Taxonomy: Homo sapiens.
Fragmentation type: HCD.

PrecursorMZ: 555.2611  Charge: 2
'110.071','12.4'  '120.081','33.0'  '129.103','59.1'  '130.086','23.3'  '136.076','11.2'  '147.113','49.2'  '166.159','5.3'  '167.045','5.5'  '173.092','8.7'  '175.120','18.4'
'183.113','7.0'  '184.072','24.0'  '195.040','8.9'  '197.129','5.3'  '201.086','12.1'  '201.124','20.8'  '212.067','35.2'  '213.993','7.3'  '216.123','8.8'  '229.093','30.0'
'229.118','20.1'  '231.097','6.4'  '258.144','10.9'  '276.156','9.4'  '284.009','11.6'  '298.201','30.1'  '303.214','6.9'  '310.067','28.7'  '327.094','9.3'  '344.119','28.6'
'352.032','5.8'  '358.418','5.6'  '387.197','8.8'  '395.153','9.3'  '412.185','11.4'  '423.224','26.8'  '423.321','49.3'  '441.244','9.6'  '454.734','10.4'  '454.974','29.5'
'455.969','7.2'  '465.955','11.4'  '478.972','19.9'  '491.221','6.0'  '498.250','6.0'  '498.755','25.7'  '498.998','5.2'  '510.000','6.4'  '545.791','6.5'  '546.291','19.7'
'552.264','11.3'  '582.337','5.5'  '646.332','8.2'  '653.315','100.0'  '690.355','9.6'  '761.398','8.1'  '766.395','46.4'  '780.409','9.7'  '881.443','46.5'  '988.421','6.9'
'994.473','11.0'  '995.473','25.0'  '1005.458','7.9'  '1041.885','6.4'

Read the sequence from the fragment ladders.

Since the precursor at m/z 555.2611 has charge 2+, its neutral mass is 1108.508 Da.

y ions: C-terminus first, starting mass water plus a proton (19.018):
y1 147.113: +128.095 = K
y2 276.156: +129.043 = E
y3 423.224: +147.068 = F
y4 552.264: +129.040 = E
y5 653.315: +101.051 = T
y6 766.395: +113.080 = L/I
y8 995.473: +229.078 = a mass that would fit D + N
MH+ - last y ion: 114.04 = N

b ions: N-terminus first, starting mass one proton (1.007):
b2 229.093: +228.086 = a mass that would fit M + P, or N + N
b3 344.119: +115.026 = D

Joining the ladders at b 229.093 and y 995.473: 114.04 = N

Record: peptide NNDITEFEK, matched; mass 1108.504 Da, calculated. Note that the steps do not separate L from I.

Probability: 0.99
Marked peaks: 147.113 -> y1 +K; 276.156 -> y2 +E; 423.224 -> y3 +F; 552.264 -> y4 +E; 653.315 -> y5 +T; 766.395 -> y6 +I; 995.473 -> y8 +ND; 229.093 -> b2 +NN; 344.119 -> b3 +D; 129.103 -> y1-H2O; 130.086 -> y1-NH3; 258.144 -> y2-H2O; 212.067 -> b2-NH3; 327.094 -> b3-NH3; 120.081 -> F immonium